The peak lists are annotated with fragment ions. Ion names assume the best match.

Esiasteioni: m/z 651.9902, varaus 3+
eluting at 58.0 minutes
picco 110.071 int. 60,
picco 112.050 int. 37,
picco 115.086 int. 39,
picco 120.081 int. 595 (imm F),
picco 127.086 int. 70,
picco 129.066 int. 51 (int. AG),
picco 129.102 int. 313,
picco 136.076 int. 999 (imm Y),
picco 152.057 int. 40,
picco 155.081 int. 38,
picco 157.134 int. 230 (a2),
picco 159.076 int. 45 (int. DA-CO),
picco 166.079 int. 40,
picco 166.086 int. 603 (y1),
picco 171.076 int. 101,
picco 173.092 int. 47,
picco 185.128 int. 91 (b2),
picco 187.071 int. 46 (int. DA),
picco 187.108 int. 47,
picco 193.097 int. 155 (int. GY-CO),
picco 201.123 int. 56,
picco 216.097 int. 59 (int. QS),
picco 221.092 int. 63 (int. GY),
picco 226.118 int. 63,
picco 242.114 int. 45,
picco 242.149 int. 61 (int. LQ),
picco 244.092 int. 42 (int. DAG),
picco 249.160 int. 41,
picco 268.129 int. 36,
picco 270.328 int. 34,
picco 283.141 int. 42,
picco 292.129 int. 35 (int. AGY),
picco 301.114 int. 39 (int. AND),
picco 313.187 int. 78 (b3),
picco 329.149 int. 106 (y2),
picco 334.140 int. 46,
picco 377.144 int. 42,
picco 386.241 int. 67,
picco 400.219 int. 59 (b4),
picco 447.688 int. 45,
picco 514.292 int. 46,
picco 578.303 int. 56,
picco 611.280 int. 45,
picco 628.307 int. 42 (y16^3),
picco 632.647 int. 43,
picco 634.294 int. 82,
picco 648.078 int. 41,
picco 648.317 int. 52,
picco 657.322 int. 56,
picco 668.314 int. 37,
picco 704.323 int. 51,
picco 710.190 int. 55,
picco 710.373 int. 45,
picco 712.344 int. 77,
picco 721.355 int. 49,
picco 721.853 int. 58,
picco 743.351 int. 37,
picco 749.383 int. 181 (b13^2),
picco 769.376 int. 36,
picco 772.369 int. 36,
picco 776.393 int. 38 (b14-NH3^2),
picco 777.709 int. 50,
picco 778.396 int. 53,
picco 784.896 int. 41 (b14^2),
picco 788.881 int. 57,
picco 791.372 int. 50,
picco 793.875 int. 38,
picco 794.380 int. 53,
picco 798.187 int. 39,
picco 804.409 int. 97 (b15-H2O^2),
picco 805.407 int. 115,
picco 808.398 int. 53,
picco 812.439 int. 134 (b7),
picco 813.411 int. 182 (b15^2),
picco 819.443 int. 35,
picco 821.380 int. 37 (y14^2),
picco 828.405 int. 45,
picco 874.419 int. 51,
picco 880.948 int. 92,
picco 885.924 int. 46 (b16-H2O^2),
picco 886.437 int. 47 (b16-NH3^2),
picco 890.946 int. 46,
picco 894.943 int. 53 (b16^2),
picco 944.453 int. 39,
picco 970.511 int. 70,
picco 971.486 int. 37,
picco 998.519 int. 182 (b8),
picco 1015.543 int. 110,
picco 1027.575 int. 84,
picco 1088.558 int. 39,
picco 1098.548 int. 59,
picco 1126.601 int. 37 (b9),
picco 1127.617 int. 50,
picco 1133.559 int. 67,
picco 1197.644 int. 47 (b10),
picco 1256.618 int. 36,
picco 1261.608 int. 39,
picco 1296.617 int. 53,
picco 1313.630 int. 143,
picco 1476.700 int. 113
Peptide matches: {"ALQSQQRWKAANDAGYF": "99%"}
Chemical formula: C87H128N26O26
Calculated monoisotopic mass: 1952.9493 Da
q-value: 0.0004
Measured neutral mass: 1952.949 Da

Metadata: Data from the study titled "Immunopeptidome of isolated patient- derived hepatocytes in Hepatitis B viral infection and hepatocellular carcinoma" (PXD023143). Sample from Homo sapiens. The sample: extract: HLA-I bound peptides (immunoprecipitation). The samples were not digested with a protease. The measurements used Orbitrap Fusion Lumos as the mass spectrometer and HCD for fragmentation.